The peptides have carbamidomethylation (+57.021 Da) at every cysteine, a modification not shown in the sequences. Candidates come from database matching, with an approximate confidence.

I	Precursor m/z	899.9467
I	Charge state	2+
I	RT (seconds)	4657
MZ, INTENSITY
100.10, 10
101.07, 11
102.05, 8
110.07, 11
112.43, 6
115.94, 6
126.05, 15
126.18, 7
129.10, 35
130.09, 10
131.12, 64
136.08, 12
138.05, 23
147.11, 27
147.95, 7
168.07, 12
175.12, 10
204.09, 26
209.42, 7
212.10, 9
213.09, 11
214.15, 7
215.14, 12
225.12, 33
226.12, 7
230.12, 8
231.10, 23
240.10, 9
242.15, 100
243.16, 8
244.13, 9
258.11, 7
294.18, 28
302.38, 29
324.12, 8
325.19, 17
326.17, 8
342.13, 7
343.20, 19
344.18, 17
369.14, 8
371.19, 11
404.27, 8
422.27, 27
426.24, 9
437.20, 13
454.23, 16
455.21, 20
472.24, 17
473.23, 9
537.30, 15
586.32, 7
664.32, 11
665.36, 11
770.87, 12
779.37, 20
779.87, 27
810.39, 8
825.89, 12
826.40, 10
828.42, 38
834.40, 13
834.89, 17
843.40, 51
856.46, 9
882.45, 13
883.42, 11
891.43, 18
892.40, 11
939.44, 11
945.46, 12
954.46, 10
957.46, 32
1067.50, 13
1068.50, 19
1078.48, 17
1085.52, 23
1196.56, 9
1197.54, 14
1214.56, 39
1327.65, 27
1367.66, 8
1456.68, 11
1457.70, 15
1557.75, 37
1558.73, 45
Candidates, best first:
  LQTELEQEYQDKFK [99%]
Modified residues: none
Formula: C80H123N19O28
Calculated mass: 1797.8785 Da
Share of listed intensity explained: 70%
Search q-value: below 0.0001
Order not shown by the fragments: none
Fragment matches: 101.07 is imm(Q), 102.05 is imm(E), 129.10 is y1-H2O, 130.09 is y1-NH3, 136.08 is imm(Y), 147.11 is y1, 212.10 is internal QT-H2O, 213.09 is internal TE-H2O, 214.15 is a2, 225.12 is b2-NH3, 230.12 is internal QT, 231.10 is internal TE, 240.10 is internal EQ-H2O, 242.15 is b2, 243.16 is b2 M+1, 244.13 is internal DK, 258.11 is internal EQ, 294.18 is y2, 325.19 is b3-H2O, 326.17 is b3-NH3, 343.20 is b3, 344.18 is internal TEL, 371.19 is internal LEQ, 404.27 is y3-H2O, 422.27 is y3, 454.23 is b4-H2O, 455.21 is b4-NH3, 472.24 is b4, 473.23 is internal TELE, 537.30 is y4, 664.32 is y10²⁺, 665.36 is y5, 770.87 is y12-NH3²⁺, 779.37 is y12²⁺, 779.87 is y12²⁺ M+1, 828.42 is y6, 834.40 is y13-H2O²⁺, 834.89 is y13-NH3²⁺, 843.40 is y13²⁺, 891.43 is prec-NH3²⁺, 939.44 is y7-H2O, 957.46 is y7, 1068.50 is y8-NH3, 1085.52 is y8, 1196.56 is y9-H2O, 1197.54 is y9-NH3, 1214.56 is y9, 1327.65 is y10, 1456.68 is y11, 1457.70 is y11 M+1, 1557.75 is y12, 1558.73 is y12 M+1

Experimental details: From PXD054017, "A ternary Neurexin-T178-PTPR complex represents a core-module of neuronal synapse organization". Species in the dataset: Mus musculus and Rattus norvegicus. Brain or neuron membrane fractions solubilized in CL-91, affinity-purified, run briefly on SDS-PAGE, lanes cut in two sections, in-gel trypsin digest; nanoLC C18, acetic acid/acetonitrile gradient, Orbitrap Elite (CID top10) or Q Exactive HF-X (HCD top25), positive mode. Recorded for this sample: material: brain membrane fraction; treatment: none (input membranes); method: Q Exactive HF-X, HCD top25. The peptides result from digestion with trypsin. The fragmentation method was HCD.